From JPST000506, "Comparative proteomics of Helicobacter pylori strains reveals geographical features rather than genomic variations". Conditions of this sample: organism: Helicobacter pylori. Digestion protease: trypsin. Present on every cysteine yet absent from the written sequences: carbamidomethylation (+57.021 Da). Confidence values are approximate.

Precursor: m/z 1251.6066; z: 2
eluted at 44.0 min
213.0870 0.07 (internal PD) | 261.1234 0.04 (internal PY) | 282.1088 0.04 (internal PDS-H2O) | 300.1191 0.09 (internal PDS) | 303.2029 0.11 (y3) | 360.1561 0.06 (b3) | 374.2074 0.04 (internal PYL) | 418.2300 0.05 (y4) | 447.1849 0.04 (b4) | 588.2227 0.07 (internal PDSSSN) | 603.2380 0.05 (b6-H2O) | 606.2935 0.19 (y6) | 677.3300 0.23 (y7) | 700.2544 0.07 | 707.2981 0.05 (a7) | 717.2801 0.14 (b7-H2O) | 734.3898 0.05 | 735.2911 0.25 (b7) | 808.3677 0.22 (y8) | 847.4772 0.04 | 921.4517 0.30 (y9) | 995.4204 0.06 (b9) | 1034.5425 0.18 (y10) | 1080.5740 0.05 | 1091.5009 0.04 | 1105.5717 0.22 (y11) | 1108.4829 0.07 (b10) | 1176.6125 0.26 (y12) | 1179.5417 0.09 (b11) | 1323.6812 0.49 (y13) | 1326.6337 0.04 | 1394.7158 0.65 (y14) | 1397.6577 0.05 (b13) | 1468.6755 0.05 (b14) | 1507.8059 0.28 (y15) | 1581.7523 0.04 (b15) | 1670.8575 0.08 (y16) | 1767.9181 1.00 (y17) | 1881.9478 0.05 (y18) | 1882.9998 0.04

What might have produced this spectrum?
{"FPDSSSNPYLAFAAILMAGMDGVK": "confident, 99%"}

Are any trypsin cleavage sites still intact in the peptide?
Zero missed sites.

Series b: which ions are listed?
b3, b4, b7, b9, b10, b11, b13, b14 and b15.

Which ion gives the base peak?
The peak at m/z 1767.9181 belongs to y17, i.e. the last 17 residues (PYLAFAAILMAGMDGVK), charge 1+.

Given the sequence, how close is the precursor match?
+0.6 ppm, based on a calculated m/z of 1251.6058.